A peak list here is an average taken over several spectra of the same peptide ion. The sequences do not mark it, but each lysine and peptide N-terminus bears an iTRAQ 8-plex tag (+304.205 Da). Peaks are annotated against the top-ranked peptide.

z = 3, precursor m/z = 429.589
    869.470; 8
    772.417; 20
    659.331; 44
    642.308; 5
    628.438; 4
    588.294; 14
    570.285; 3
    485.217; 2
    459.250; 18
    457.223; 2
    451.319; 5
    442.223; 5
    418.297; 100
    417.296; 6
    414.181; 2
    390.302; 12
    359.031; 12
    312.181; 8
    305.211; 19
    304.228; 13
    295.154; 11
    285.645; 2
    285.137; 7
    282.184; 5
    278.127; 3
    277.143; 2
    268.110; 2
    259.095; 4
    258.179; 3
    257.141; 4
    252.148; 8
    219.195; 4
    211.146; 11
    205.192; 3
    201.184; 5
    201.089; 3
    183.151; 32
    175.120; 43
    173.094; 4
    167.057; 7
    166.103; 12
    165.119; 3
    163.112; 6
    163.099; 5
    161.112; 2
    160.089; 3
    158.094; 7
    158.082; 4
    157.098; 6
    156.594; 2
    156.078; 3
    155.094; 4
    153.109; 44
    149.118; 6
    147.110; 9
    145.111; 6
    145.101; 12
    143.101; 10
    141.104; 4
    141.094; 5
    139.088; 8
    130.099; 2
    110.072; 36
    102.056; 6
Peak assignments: {"immonium E": 102.056, "immonium H": 110.072, "y2^2+": 156.594, "y1-17": 158.094, "int(AE-28)": 173.094, "y1": 175.120, "int(PL-28)": 183.151, "int(AE)": 201.089, "int(PL)": 211.146, "int(FH-28)": 257.141, "int(PLA)": 282.184, "int(FH)": 285.137, "y4-18^2+": 285.645, "y2-17": 295.154, "cleaved tag": 305.211, "y2": 312.181, "a1": 390.302, "int(EFH)": 414.181, "b1": 418.297, "y3-17": 442.223, "y3": 459.250, "int(AEFH)": 485.217, "y4-18": 570.285, "y4": 588.294, "b3": 628.438, "y5-17": 642.308, "y5": 659.331, "y6": 772.417, "y7": 869.470}
Top candidate: LPLAEFHR [0.99]
PTMs: only the fixed ones; Elemental formula: C53[13C]7H95N16[15N]O14; Theoretical neutral mass: 1285.7450 Da; Intensity explained: 65%; Bond coverage: 7 of 7; Order not fixed by the main ion series: none

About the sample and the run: Sampled organism(s): Escherichia coli. Fragmentation was carried out by HCD.